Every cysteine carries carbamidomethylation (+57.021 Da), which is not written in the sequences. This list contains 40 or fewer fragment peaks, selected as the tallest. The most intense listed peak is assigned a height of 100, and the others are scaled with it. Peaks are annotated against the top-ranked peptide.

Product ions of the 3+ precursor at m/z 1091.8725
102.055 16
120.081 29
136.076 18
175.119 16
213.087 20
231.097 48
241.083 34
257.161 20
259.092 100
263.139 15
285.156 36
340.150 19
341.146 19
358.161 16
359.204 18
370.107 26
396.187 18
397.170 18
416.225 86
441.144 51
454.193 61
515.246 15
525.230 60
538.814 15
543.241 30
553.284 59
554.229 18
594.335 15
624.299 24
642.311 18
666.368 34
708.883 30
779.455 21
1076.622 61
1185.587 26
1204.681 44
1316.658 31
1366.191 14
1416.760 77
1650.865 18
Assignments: y1 +R = 175.119 | y3 +PS = 359.204 | y4 +G = 416.225 | y5 +H = 553.284 | y6 +L = 666.368 | y7 +L = 779.455 | y10 +PSL = 1076.622 | y10++ = 538.814 | y11 +Q = 1204.681 | y13 +PD = 1416.760 | y13++ = 708.883 | y15 +SF = 1650.865 | y22++ = 1185.587 | y24++ +YV = 1316.658 | y25++ +V = 1366.191 | b2 +EE = 259.092 | b3 +V = 358.161 | b6 +GGA = 543.241 | b7 +V = 642.311 | y11-NH3++ = 594.335 | b2-H2O = 241.083 | b3-H2O = 340.150 | b4-H2O = 397.170 | b5-H2O = 454.193 | b6-H2O = 525.230 | b7-H2O = 624.299 | a1 = 102.055 | a2 = 231.097 | a6 = 515.246 | internal PD = 213.087 | internal VY = 263.139 | internal VGGA = 285.156 | internal PDQ = 341.146 | immonium F = 120.081 | immonium Y = 136.076
Call: EEVGGAVYVFMNQAGASFPDQPSLLLHGPSR, 0.99
Mods: none
Chemical formula: C146H221N39O45S
Error: +1.0 ppm
Bond coverage: 15 of 30
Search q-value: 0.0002
Protein: Integrin alpha-3 (Itga3, Q62470)
Protein positions: 337-367
Species: Mus musculus
Observed mass: 3272.596 Da

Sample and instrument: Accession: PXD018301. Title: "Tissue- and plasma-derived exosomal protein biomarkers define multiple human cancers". The study covers Homo sapiens and Mus musculus. The sample: strain: 4T1 (breast cancer cell line); material: exosomes from cell culture supernatant; extract: sequential ultracentrifugation, tryptic digest. Proteins were proteolysed with trypsin. Ion dissociation was performed by HCD.